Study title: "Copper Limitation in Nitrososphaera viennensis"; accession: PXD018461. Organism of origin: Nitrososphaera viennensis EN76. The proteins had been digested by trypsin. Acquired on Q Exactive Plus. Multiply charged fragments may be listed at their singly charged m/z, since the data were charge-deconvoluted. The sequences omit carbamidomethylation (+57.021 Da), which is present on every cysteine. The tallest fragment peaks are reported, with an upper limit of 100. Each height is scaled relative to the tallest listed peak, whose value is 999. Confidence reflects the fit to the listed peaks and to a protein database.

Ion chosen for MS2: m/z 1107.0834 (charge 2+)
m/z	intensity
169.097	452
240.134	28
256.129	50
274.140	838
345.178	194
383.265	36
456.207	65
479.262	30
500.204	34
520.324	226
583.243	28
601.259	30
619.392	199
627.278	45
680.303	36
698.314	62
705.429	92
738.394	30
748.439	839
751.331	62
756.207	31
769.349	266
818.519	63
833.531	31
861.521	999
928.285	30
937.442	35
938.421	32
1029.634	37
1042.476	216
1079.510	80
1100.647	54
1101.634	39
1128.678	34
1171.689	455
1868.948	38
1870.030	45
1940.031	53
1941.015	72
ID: [Carbamyl]-ILLHVEIPAAAPATGEGGGAAPAS - 0.40
Measured neutral mass: 2212.152 Da
Peak labels:
169.097 int(PA)
240.134 int(PAA)
256.129 y3-H2O
274.140 y3
345.178 y4
383.265 b3
456.207 int(PATGE)
479.262 int(LHVE)
520.324 b4
619.392 b5
698.314 y9-H2O
748.439 b6
833.531 a7
861.521 b7
1042.476 y13
1100.647 b10
1171.689 b11
1940.031 b21